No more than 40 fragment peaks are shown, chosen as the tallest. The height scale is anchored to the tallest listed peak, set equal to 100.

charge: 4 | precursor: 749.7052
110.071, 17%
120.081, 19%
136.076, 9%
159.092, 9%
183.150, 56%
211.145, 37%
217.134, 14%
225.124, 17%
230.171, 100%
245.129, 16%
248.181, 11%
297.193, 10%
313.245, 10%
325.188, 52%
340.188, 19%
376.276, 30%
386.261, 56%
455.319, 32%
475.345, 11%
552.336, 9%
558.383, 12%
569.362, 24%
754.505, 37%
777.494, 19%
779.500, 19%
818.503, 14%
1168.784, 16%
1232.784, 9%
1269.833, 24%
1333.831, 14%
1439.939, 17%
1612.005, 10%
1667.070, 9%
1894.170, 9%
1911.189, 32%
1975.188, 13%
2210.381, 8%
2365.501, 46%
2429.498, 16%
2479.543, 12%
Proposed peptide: [Acetyl]-SLPLNPK[TMT6plex]PFLNGLTGK[TMT6plex]PVM[Oxidation]VK[TMT6plex]
Probability correct: 0.90
Error: +0.1 ppm
Cleavages seen: 8 of 20
Source protein: Small nuclear ribonucleoprotein F (SNRPF, P62306)
Location: 2-22
Organism: Homo sapiens
Peak labels:
376.28: y1 +K[TMT6plex]
475.35: y2 +V
818.50: y5 +PVM[Oxidation]
1232.78: y7 +GK[TMT6plex]
1333.83: y8 +T
1975.19: y14
2429.50: y16 +PK[TMT6plex]
340.19: b3 +[Acetyl]-SLP
558.38: y3-CH4SO
754.51: y5-CH4SO
1168.78: y7-CH4SO
1269.83: y8-CH4SO
1439.94: y10-CH4SO
1667.07: y12-CH4SO
1911.19: y14-CH4SO
2365.50: y16-CH4SO
2479.54: y17-CH4SO
225.12: b2-H2O
120.08: F immonium
230.17: whole tag

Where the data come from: Source species: Homo sapiens. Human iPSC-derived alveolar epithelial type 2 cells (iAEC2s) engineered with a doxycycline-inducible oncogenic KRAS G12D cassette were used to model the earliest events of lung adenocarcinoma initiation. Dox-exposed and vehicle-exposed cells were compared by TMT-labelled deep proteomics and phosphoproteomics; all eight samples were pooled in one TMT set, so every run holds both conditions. The sample: strain: iPSC line with NKX2-1 GFP and SFTPC tdTomato reporters; material: iPSC-derived alveolar epithelial type 2 cells; genotype: doxycycline-inducible KRAS G12D in AAVS1; extract: whole proteome; tmt mix: doxycycline vs vehicle. Digestion: trypsin. The instrument used was Q Exactive HF-X. The software merged each recognised isotope cluster into one peak at charge 1.